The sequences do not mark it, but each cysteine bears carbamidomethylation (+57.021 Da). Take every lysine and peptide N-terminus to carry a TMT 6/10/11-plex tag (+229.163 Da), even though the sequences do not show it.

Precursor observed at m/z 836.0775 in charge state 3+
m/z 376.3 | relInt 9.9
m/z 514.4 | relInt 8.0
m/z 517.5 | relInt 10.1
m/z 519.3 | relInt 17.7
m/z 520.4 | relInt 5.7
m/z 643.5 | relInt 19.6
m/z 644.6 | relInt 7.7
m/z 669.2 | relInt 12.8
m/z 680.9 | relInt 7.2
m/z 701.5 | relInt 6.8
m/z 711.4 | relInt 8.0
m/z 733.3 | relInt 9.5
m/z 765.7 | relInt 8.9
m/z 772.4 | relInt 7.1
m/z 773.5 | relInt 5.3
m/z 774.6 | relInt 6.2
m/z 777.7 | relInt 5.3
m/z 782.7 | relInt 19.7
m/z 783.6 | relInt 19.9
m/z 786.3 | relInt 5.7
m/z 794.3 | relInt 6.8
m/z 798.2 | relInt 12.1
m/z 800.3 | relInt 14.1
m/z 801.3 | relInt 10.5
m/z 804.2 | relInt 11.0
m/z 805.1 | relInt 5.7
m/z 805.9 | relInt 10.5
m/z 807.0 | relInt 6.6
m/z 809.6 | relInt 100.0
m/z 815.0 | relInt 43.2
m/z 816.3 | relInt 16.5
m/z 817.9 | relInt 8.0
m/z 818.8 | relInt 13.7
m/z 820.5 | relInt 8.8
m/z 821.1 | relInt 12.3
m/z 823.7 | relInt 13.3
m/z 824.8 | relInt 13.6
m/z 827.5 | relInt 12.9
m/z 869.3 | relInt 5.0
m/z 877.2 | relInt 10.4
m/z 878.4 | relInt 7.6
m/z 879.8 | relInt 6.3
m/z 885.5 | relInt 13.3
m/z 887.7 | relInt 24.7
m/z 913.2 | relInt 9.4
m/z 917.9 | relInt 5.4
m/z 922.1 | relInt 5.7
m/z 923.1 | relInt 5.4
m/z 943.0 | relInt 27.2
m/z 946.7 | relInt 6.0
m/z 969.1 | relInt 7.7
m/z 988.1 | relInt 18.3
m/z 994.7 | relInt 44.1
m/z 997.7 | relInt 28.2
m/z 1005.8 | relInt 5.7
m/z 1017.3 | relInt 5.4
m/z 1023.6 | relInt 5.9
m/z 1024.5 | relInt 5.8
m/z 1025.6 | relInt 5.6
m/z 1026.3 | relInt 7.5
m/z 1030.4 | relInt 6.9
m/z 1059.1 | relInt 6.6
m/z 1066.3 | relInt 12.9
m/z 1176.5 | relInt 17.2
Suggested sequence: CLCVDRLPPGFNDVDALCR, probability 0.90
Modifications: only the fixed ones
Molecular formula: C103[13C]4H173N30[15N]O32S3
Error: -0.9 ppm
Share of listed intensity explained: 23%
Bonds covered: 6 of 18
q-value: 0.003
From protein: Ribonucleoprotein PTB-binding 1 (RAVER1, Q8IY67)
Stretches of unproven order: L2-D5, P8-D13, V14-D15, A16-R19
Annotation: b6²⁺ at 517.5, y4 at 519.3, y4 isotope at 520.4, y12²⁺ at 680.9, y6 at 733.3, y14²⁺ at 815.0, b12-H2O²⁺ at 821.1, b5 at 877.2, b13²⁺ at 887.7, b15²⁺ at 994.7, y18²⁺ at 1059.1

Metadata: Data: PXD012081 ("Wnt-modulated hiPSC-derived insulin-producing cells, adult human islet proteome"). The sample was sourced from Homo sapiens. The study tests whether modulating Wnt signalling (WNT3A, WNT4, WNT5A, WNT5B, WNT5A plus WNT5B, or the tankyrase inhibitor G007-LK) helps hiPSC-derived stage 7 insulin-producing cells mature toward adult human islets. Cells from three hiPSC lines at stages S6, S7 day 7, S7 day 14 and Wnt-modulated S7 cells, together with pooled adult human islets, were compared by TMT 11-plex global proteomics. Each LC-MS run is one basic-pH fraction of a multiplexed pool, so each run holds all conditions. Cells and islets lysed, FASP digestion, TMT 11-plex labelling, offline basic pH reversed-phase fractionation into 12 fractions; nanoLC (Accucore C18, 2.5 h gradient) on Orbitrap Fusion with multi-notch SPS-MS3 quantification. Conditions of this sample: run type: fraction series; material: hiPSC-derived pancreatic endocrine cells and adult pancreatic islets (mixed in TMT pool); extract: basic pH reversed-phase peptide fraction. Protein cleavage by trypsin. The instrument in this experiment was Orbitrap Fusion; ions were fragmented by CID. Fragments were measured at unit resolution, so match them within 0.5 m/z.